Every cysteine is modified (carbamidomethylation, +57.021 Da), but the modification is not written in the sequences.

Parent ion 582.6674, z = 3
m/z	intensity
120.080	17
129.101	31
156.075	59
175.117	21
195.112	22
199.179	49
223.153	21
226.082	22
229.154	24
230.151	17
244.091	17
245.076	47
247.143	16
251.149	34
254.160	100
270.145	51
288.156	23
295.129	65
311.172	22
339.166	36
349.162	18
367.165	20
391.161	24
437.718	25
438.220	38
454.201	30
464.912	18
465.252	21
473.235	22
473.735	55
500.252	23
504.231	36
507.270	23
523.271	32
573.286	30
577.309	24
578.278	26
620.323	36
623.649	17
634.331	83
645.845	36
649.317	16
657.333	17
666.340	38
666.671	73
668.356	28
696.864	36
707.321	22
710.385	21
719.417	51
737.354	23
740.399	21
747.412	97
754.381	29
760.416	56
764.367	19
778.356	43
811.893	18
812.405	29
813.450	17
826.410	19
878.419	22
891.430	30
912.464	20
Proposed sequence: LITKTLGKIAEKCDR
Estimated confidence: good
Formula: C75H136N22O23S; Precursor mass error: -3.8 ppm; Explained intensity: 14%; Cleavages seen: 7 of 14; From protein: Secretoglobin family 1D member 1 (SCGB1D1, O95968); Position in protein: 76-90; Measured neutral mass: 1744.980 Da; Stretches of unproven order: T3-K4, T5-K8, K12-D14
Annotation:
120.080	17	?
129.101	31	?
156.075	59	?
175.117	21	y1
195.112	22	?
199.179	49	a2
223.153	21	?
226.082	22	?
229.154	24	?
230.151	17	?
244.091	17	?
245.076	47	?
247.143	16	?
251.149	34	?
254.160	100	?
270.145	51	?
288.156	23	?
295.129	65	?
311.172	22	?
339.166	36	?
349.162	18	?
367.165	20	?
391.161	24	?
437.718	25	?
438.220	38	?
454.201	30	?
464.912	18	?
465.252	21	?
473.235	22	?
473.735	55	?
500.252	23	?
504.231	36	?
507.270	23	?
523.271	32	?
573.286	30	?
577.309	24	?
578.278	26	y4
620.323	36	?
623.649	17	?
634.331	83	?
645.845	36	y11++
649.317	16	?
657.333	17	?
666.340	38	?
666.671	73	?
668.356	28	?
696.864	36	?
707.321	22	y5
710.385	21	?
719.417	51	?
737.354	23	?
740.399	21	?
747.412	97	?
754.381	29	?
760.416	56	y13++
764.367	19	?
778.356	43	y6
811.893	18	?
812.405	29	?
813.450	17	?
826.410	19	?
878.419	22	?
891.430	30	y7
912.464	20	?

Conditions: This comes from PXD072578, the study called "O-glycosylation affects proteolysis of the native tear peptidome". Sample: Homo sapiens. Tear proteins reduced (DTT) and alkylated (IAA), passed through 10 kDa filter; filtrate peptides desalted on Strata-X SPE; nanoLC on Ultimate3000 with Orbitrap Eclipse, HCD-product-dependent ETD/EThcD; Byonic search. Conditions of this sample: material: tear fluid; extract: endogenous peptides (10 kDa filtrate). Enzyme field: none; sample not digested. The fragmentation method was HCD, and the measurements were made on Orbitrap Eclipse.